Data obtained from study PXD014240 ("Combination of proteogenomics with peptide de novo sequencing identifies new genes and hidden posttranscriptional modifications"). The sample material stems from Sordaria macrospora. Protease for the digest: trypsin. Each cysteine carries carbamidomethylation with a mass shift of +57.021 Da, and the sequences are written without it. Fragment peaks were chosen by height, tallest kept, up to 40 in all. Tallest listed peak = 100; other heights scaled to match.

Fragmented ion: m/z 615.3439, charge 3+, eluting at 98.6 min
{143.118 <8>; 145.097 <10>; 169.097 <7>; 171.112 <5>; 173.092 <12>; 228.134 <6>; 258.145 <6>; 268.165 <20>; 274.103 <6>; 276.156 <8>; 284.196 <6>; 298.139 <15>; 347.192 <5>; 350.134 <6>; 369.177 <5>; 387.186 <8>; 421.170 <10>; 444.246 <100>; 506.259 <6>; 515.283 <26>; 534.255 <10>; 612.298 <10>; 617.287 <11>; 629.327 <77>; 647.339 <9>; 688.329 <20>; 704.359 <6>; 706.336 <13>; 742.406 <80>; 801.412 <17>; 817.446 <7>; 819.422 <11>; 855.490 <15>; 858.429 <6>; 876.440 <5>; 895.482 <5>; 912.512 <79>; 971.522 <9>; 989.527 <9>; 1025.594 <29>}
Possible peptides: {"ATIFSDAILGILNAPAEK": "confident"}
Modifications: none
Theoretical neutral mass: 1843.0091 Da
Cleavages seen: 11 of 17
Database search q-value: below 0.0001
From protein: Short chain dehydrogenase (SMACR_06717, A0A8S8ZLP9)
Residues: 286-303
Species: Sordaria macrospora
Observed mass: 1843.010 Da
Residues the ladder does not order: A1-T2, I3-A7, E17-K18
Peak identities:
  143.118 int. LG-CO
  145.097 a2
  169.097 int. AP
  171.112 int. LG
  173.092 b2
  228.134 int. LN
  258.145 y5²⁺
  268.165 b3-H2O
  274.103 int. SDA
  276.156 y2
  284.196 int. ILG
  298.139 int. PAE
  347.192 y3
  350.134 int. FSD
  369.177 int. APAE
  387.186 int. SDAI
  421.170 int. FSDA
  444.246 y4
  515.283 y5
  612.298 y6-NH3
  617.287 b6-H2O
  629.327 y6
  688.329 b7-H2O
  706.336 b7
  742.406 y7
  801.412 b8-H2O
  819.422 b8
  855.490 y8
  895.482 y9-NH3
  912.512 y9
  971.522 b10-H2O
  989.527 b10
  1025.594 y10